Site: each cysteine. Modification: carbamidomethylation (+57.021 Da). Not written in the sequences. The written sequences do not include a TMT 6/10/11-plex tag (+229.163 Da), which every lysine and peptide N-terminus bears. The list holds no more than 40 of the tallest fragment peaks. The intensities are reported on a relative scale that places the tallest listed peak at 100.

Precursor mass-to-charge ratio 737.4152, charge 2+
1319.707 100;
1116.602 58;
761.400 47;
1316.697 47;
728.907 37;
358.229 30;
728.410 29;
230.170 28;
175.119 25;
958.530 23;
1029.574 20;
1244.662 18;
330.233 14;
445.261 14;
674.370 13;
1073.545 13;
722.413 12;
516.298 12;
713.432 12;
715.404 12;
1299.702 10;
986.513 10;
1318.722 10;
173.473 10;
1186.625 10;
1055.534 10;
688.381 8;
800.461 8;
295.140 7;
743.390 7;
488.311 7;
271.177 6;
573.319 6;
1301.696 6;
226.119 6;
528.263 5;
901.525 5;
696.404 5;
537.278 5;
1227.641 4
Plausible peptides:
  QSAGTSPQSIIR	99%
Elemental formula: C59[13C]4H109N18[15N]O21; Calculated mass: 1472.8150 Da; Intensity explained: 64%; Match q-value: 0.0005; Taxon: Chlamydomonas reinhardtii; Precursor neutral mass: 1472.816 Da; Order not shown by the fragments: P7-Q8
Fragment matches:
175.119 → y1
226.119 → int PQ
230.170 → cleaved tag
271.177 → y2-NH3
330.233 → a1
358.229 → b1
445.261 → b2
516.298 → b3
573.319 → b4
674.370 → b5
696.404 → y6-NH3
713.432 → y6
728.410 → precursor-H2O²⁺
728.907 → precursor-NH3²⁺
743.390 → b6-H2O
761.400 → b6
800.461 → y7
958.530 → y9
986.513 → b8
1029.574 → y10
1055.534 → b9-H2O
1073.545 → b9
1116.602 → y11
1186.625 → b10
1299.702 → b11

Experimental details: The biological material was derived from Chlamydomonas reinhardtii. The sample: material: extracellular vesicles from culture medium. Digestion was done with trypsin. The instrument was Orbitrap Fusion, and the fragmentation method was HCD.